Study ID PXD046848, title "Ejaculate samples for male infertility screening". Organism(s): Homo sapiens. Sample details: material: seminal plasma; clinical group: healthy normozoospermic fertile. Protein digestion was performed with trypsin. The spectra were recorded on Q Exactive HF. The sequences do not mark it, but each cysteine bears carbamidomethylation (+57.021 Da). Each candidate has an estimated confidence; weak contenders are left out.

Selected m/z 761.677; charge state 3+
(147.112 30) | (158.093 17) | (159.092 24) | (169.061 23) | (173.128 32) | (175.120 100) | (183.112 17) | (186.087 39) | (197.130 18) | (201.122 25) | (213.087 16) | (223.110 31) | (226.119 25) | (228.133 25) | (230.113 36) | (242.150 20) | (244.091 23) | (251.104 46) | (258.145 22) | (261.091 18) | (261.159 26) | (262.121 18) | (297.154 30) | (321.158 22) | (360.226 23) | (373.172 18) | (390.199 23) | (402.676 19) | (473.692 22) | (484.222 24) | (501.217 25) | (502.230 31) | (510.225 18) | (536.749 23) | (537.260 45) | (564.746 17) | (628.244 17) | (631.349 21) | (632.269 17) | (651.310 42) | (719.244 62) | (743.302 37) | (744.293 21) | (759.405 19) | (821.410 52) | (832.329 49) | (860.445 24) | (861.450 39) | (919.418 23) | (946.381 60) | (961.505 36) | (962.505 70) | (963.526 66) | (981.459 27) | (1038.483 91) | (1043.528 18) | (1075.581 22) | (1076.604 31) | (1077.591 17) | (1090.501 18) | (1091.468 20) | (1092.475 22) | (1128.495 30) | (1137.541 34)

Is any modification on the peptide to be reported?
Modifications to report: none.

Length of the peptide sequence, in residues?
Length: 20 residues.

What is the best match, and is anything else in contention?
- VPDSCCINVTVGCGINFNEK | 0.99

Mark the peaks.
147.11 (y1); 197.13 (b2); 258.15 (y2-H2O); 373.17 (y3-NH3); 390.20 (y3); 537.26 (y4); 651.31 (y5); 719.24 (b6); 821.41 (y7); 832.33 (b7); 946.38 (b8); 981.46 (y8); 1038.48 (y9); 1092.48 (y19^2); 1128.50 (b10-H2O); 1137.54 (y10)

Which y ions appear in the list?
y1, y3, y4, y5, y7, y8, y9, y10 and y19.

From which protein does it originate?
CD63 antigen (CD63, P08962), residues 165 to 184.

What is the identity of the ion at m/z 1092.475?
That peak, m/z 1092.475, is y19^2: the last 19 residues (PDSCCINVTVGCGINFNEK), charge 2+.

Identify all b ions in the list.
b2, b6, b7 and b8.